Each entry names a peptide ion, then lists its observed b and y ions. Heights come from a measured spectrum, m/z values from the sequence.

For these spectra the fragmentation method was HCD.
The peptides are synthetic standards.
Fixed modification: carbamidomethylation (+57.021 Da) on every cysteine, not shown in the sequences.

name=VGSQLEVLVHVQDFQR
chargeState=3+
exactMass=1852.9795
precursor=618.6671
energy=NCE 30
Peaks
    157.097=30 b2
    175.119=10 y1
    244.129=11 b3
    283.140=1 y4²⁺
    303.178=3 y2
    372.188=9 b4
    396.704=1 y6²⁺
    450.246=35 y3
    465.233=62 y7²⁺
    485.272=5 b5
    514.767=28 y8²⁺
    531.801=1 b10²⁺
    565.273=13 y4
    571.309=36 y9²⁺
    581.335=1 b11²⁺
    614.314=9 b6
    620.844=53 y10²⁺
    685.365=82 y11²⁺
    693.331=49 y5
    713.383=3 b7
    741.907=100 y12²⁺
    792.400=57 y6
    805.936=12 y13²⁺
    826.467=5 b8
    840.441=2 b15²⁺
    849.452=18 y14²⁺
    877.963=61 y15²⁺
    929.459=88 y7
    1028.527=39 y8
    1062.594=2 b10
    1141.611=24 y9
    1240.680=11 y10
    1369.722=7 y11
    1482.806=2 y12
//

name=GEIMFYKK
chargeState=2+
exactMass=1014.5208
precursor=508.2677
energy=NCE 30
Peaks
    147.113=17 y1
    187.071=71 b2
    275.208=30 y2
    293.173=4 y4²⁺
    300.155=40 b3
    358.694=6 y5²⁺
    415.236=38 y6²⁺
    431.196=4 b4
    435.215=1 b7²⁺
    438.271=29 y3
    479.757=4 y7²⁺
    578.264=2 b5
    585.340=70 y4
    716.380=100 y5
    741.328=1 b6
    829.464=49 y6
    869.423=1 b7
    958.507=1 y7
//

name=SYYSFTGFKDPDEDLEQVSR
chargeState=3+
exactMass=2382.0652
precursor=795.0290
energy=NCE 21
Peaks
    175.119=5 y1
    251.103=88 b2
    262.151=19 y2
    309.664=3 y5²⁺
    361.219=15 y3
    366.206=6 y6²⁺
    414.166=38 b3
    423.719=3 y7²⁺
    488.241=3 y8²⁺
    489.278=32 y4
    501.198=20 b4
    594.281=36 y10²⁺
    598.767=5 b10²⁺
    618.321=50 y5
    648.266=5 b5
    651.794=7 y11²⁺
    704.806=6 b12²⁺
    715.842=22 y12²⁺
    749.314=12 b6
    769.328=10 b13²⁺
    789.376=72 y13²⁺
    806.336=3 b7
    817.886=79 y14²⁺
    826.841=21 b14²⁺
    846.432=23 y7
    868.410=100 y15²⁺
    883.383=9 b15²⁺
    941.945=50 y16²⁺
    947.905=6 b16²⁺
    953.404=3 b8
    975.474=10 y8
    985.461=96 y17²⁺
    1011.934=5 b17²⁺
    1061.468=3 b18²⁺
    1066.992=90 y18²⁺
    1090.501=3 y9
    1187.554=11 y10
    1196.526=10 b10
    1302.581=5 y11
    1408.606=3 b12
    1652.675=2 b14
//

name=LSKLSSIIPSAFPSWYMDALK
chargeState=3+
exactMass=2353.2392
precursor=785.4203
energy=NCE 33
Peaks
    147.113=21 y1
    201.123=17 b2
    260.197=10 y2
    329.218=8 b3
    331.234=11 y3
    421.771=5 b8²⁺
    442.302=9 b4
    446.261=8 y4
    529.334=18 b5
    555.768=42 y9²⁺
    577.301=19 y5
    616.366=13 b6
    629.302=5 y10²⁺
    729.451=44 b7
    740.365=29 y6
    756.863=8 y13²⁺
    842.535=41 b8
    926.444=18 y7
    1013.476=30 y8
    1097.656=13 b11
    1110.529=100 y9
    1257.597=16 y10
    1328.634=13 y11
    1512.719=16 y13
//

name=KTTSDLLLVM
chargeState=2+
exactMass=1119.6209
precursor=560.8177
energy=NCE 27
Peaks
    150.058=33 y1
    249.127=31 y2
    362.211=2 y3
    380.216=5 b7²⁺
    436.758=8 b8²⁺
    486.292=1 b9²⁺
    533.257=2 b5
    646.341=9 b6
    759.425=50 b7
    872.509=100 b8
    971.577=31 b9
//

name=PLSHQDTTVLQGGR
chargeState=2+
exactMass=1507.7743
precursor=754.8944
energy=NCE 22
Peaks
    289.162=9 y3
    417.220=11 y4
    435.235=12 b4
    530.305=11 y5
    563.294=19 b5
    606.310=29 y11²⁺
    649.826=100 y12²⁺
    678.321=9 b6
    706.368=10 y13²⁺
    831.468=25 y8
    946.495=35 y9
    979.484=8 b9
    1074.554=26 y10
    1220.627=10 b11
//

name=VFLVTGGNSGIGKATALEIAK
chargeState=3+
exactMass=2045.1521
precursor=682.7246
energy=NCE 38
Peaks
    147.113=21 y1
    218.150=29 y2
    247.144=100 b2
    331.234=13 y3
    360.228=25 b3
    460.277=8 y4
    573.361=5 y5
    586.356=2 y12²⁺
    644.398=6 y6
    715.404=3 y15²⁺
    743.915=7 y16²⁺
    745.445=6 y7
    794.439=12 y17²⁺
    816.483=12 y8
    843.973=3 y18²⁺
    1001.599=17 y10
    1114.683=3 y11
    1171.704=5 y12
//